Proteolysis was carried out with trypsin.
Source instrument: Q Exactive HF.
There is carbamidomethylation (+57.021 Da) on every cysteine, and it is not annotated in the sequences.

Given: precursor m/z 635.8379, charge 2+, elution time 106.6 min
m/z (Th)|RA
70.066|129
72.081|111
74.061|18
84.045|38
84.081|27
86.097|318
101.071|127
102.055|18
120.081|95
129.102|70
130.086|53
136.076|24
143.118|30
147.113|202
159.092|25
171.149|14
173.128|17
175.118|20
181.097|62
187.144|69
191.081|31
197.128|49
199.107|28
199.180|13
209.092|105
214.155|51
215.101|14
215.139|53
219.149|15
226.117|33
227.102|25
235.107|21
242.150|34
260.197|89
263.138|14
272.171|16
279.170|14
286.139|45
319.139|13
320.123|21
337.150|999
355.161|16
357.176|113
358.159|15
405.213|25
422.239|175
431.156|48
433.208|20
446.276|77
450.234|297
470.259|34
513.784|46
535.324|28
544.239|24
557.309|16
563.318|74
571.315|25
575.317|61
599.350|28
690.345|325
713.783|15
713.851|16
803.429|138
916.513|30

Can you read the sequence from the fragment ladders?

The precursor ion (m/z 635.8379, charge 2+) has a neutral mass of 1269.661 Da.

For the y series, read from the C-terminus and start from water plus a proton (19.018):
y1 147.113: +128.095 = K
y2 260.197: +113.084 = L/I
y3 446.276: +186.079 = W
y4 575.317: +129.041 = E
y5 690.345: +115.028 = D
y6 803.429: +113.084 = L/I
y7 916.513: +113.084 = L/I
Gap between the last y ion and the whole peptide (MH+): 354.16 = a stretch that the mass alone does not identify

b ladder, starting at 1.007 for a proton, read from the N-terminus:
b2 227.102: +226.095 = a gap that fits E + P (order open)
b3 355.161: +128.059 = Q

Result: (226.095 Da)QLLDEWLK, incomplete where a mass is shown. I and L are not distinguished.

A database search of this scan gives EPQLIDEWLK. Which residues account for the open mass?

226.095 = EP (calculated 226.095)
The whole peptide comes to 1269.661 Da, against 1269.661 measured.

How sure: 99%
Interpreted peaks:
| m/z | ion |
|---|---|
| 147.113 | y1 |
| 260.197 | y2 |
| 446.276 | y3 |
| 575.317 | y4 |
| 690.345 | y5 |
| 803.429 | y6 |
| 916.513 | y7 |
| 571.315 | y9++ |
| 227.102 | b2 |
| 355.161 | b3 |
| 129.102 | y1-H2O |
| 130.086 | y1-NH3 |
| 557.309 | y4-H2O |
| 513.784 | y8-H2O++ |
| 209.092 | b2-H2O |
| 337.150 | b3-H2O |
| 450.234 | b4-H2O |
| 563.318 | b5-H2O |
| 102.055 | a1 |
| 199.107 | a2 |
| 214.155 | int. QL-CO |
| 226.117 | int. PQ |
| 242.150 | int. QL |
| 358.159 | int. IDE |
| 431.156 | int. DEW |
| 470.259 | int. QLID |
| 544.239 | int. IDEW |
| 70.066 | imm. P |
| 84.045 | imm. E-H2O |
| 84.081 | imm. K-NH3 |
| 86.097 | imm. L/I |
| 101.071 | imm. Q |
| 159.092 | imm. W |